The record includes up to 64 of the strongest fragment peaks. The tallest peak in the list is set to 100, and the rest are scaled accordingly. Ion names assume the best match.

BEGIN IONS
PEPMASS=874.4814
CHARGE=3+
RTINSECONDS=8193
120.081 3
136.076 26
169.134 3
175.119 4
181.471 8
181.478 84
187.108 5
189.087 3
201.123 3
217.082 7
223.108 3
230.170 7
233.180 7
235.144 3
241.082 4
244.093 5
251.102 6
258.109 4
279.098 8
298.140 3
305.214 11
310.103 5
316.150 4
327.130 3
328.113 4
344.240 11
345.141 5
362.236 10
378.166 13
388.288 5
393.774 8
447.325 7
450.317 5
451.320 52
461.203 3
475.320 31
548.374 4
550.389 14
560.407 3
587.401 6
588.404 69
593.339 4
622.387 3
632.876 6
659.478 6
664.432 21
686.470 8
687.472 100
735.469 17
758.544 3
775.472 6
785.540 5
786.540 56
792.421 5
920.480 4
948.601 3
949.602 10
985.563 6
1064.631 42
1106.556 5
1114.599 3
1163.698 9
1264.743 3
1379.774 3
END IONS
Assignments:
451.320  y(1) +K(tmtpro)
550.389  y(2) +V
664.432  y(3) +N
735.469  y(4) +A
985.563  y(6) +SY
1114.599  y(7) +E
362.236  b(1) +(tmtpro)-G
475.320  b(2) +I
588.404  b(3) +I
687.472  b(4) +V
786.540  b(5) +V
949.602  b(6) +Y
1064.631  b(7) +D
1163.698  b(8) +V
1264.743  b(9) +T
1379.774  b(10) +D
447.325  a(2)
560.407  a(3)
659.478  a(4)
758.544  a(5)
189.087  int(TD-CO)
201.123  int(VT)
217.082  int(TD)
223.108  int(SY-CO)
244.093  int(DQ)
251.102  int(SY)
258.109  int(QE)
279.098  int(YD)
298.140  int(DVT-H2O)
316.150  int(DVT)
327.130  int(TDQ-H2O)
345.141  int(TDQ)
378.166  int(VYD)
136.076  immonium Y
305.214  whole tag
Call: (tmtpro)-GIIVVYDVTDQESYANVK(tmtpro)
Estimated probability: 99%
Error: -0.8 ppm
Termini: one end was not made by the enzyme
Stretches of unproven order: S13-Y14

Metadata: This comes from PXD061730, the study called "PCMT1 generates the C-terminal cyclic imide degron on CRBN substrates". The study's record names Homo sapiens and Mus musculus. The study tests whether the enzyme PCMT1 forms the C-terminal cyclic imide degron recognised by cereblon (CRBN), and how PCMT1 and CRBN regulate substrates such as GLUL and PPA1. The deposited runs are high-pH fractions of one TMT-multiplexed proteome of hippocampus from wild-type and Crbn knockout mice, with 4 mice per genotype. Conditions of this sample: run type: fraction series; material: hippocampus; tmt channels: wild type and Crbn knockout mice (4 each); fraction: 10. Proteins were subjected to digestion with trypsin. These are HCD spectra acquired on Orbitrap Eclipse.